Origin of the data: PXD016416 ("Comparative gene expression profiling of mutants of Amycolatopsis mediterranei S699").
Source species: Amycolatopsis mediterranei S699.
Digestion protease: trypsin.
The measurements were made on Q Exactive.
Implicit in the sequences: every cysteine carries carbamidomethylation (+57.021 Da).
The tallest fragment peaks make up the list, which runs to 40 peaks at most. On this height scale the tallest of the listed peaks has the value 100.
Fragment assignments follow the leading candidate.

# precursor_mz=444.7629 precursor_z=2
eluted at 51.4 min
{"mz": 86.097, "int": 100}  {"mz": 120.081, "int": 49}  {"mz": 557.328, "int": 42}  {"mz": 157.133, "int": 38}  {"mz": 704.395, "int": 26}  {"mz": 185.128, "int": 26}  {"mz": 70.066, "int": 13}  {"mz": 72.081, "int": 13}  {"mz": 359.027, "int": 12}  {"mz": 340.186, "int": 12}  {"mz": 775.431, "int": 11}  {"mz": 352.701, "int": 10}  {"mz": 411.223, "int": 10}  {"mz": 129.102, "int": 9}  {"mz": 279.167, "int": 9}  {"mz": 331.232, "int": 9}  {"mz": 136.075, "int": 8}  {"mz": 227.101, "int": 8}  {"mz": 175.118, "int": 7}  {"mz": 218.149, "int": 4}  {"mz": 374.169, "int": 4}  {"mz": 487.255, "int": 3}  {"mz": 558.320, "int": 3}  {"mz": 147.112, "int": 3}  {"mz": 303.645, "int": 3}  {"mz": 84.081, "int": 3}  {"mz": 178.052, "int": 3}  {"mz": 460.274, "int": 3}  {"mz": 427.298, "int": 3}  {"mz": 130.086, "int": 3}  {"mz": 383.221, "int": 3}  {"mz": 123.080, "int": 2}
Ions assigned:
147.112 y1
218.149 y2
331.232 y3
460.274 y4
557.328 y5
279.167 y5²⁺
704.395 y6
352.701 y6²⁺
775.431 y7
185.128 b2
129.102 y1-H2O
130.086 y1-NH3
157.133 a2
227.101 PE internal
340.186 PEL internal
374.169 FPE internal
411.223 PELA internal
487.255 FPEL internal
70.066 imm P
84.081 imm K-NH3
86.097 imm L/I
120.081 imm F
Plausible peptides: {"LAFPELAK": 0.99}
Mods: none; Molecular formula: C43H69N9O11; Calculated monoisotopic mass: 887.5117 Da; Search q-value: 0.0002; Observed mass: 887.511 Da